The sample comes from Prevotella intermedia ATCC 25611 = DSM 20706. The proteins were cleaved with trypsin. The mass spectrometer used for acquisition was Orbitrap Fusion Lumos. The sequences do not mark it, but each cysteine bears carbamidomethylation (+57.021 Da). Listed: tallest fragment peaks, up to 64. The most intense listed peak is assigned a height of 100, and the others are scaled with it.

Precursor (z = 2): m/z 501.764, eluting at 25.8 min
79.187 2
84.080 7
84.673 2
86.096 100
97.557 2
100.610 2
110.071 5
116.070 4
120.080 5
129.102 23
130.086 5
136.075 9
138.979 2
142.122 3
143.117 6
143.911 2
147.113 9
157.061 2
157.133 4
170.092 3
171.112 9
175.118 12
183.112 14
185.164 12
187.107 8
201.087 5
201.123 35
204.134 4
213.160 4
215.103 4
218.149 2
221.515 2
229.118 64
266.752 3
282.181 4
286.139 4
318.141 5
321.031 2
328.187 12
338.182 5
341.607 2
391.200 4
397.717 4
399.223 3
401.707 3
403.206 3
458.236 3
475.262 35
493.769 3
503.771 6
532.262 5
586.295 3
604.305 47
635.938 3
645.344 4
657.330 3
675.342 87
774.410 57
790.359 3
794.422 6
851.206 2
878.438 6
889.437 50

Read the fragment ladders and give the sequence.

Given a precursor m/z of 501.764 and a charge of 2+, the neutral mass equals 1001.513 Da.

y ions, from the C-terminus, starting at water plus a proton (19.018):
y1 175.118: +156.100 = R
y ion 475.262: +300.144 = a gap, not read here
y ion 604.305: +129.043 = E
y ion 675.342: +71.037 = A
y ion 774.410: +99.068 = V
y ion 889.437: +115.027 = D
Gap between the last y ion and the whole peptide (MH+): 113.08 = L/I

b ladder from the N-terminus, baseline proton = 1.007:
b2 229.118: +228.111 = a gap, perhaps D + L/I, or E + V, or M + P
b3 328.187: +99.069 = V
b4 399.223: +71.036 = A

Sequence with mass gaps: LDVAE[gap 300.144]R. L stands for leucine or isoleucine, which have the same mass.

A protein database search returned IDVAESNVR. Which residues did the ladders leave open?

300.144: SNV, 300.143 by calculation
Total: 1001.514 Da calculated, 1001.513 Da from the precursor.

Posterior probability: 0.99
Ion assignments: imm. L/I 86.096, y6 675.342, b2 229.118, y7 774.410, y8 889.437, y5 604.305, a2 201.123, y4 475.262, y1 175.118, b3 328.187, internal VA 171.112, internal DV-CO 187.107, internal VA-CO 143.117, internal AE 201.087, internal DV 215.103, internal DVA 286.139, y4-NH3 458.236, b4 399.223, y5-H2O 586.295, y6-H2O 657.330